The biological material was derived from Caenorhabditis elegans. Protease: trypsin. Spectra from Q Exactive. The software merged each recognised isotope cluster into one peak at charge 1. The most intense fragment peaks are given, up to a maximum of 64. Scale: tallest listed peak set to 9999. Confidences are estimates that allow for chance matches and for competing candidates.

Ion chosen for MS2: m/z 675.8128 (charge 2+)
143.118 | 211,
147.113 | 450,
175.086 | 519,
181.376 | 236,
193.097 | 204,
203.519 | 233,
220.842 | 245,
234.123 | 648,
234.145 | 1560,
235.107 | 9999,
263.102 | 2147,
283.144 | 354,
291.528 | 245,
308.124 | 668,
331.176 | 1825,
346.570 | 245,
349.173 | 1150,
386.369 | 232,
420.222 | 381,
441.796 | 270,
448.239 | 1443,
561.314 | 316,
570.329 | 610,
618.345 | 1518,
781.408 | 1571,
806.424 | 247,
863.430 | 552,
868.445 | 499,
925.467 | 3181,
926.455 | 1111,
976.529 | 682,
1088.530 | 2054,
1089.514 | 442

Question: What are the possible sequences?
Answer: DFYGSYGLVN[Deamidated]SK
Estimated probability: 0.99

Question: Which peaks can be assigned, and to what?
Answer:
  147.113 y1
  234.145 y2
  349.173 y3
  448.239 y4
  618.345 y6
  781.408 y7
  868.445 y8
  925.467 y9
  1088.530 y10
  263.102 b2
  235.107 a2
  308.124 internal YGS

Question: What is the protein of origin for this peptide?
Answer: Aspartate--tRNA ligase, cytoplasmic (dars-1, Q03577), residues 51 to 62.

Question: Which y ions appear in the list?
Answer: y1, y2, y3, y4, y6, y7, y8, y9 and y10.